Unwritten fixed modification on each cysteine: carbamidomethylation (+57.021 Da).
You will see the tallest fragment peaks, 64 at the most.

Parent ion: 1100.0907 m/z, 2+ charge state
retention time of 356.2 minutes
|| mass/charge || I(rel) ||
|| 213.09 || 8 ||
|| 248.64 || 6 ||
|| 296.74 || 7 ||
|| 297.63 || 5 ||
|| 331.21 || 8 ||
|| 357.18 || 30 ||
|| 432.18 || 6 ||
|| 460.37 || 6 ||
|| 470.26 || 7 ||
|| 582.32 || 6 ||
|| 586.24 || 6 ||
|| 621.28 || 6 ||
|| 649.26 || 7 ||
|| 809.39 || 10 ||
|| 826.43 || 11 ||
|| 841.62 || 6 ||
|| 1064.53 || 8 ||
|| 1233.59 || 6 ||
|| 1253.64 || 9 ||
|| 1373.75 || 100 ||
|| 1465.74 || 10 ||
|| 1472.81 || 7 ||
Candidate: IENIQEVPLVVSDSVESITK (prob. 90%)
Chemical formula: C96H163N23O35
Error: -0.6 ppm
Share of listed intensity explained: 65%
Cleavages seen: 6 of 19
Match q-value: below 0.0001
What each peak is:
- 357.18: b3+
- 470.26: b4+
- 582.32: y11++
- 809.39: b7-NH3+
- 826.43: b7+
- 1064.53: y10+
- 1373.75: y13+
- 1472.81: y14+

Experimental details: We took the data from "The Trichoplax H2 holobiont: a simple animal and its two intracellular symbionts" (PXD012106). The material is from Trichoplax sp. H2. Conditions of this sample: material: whole animals. Peptides were produced with trypsin as the protease. Spectra were acquired by HCD fragmentation; the instrument was Q Exactive.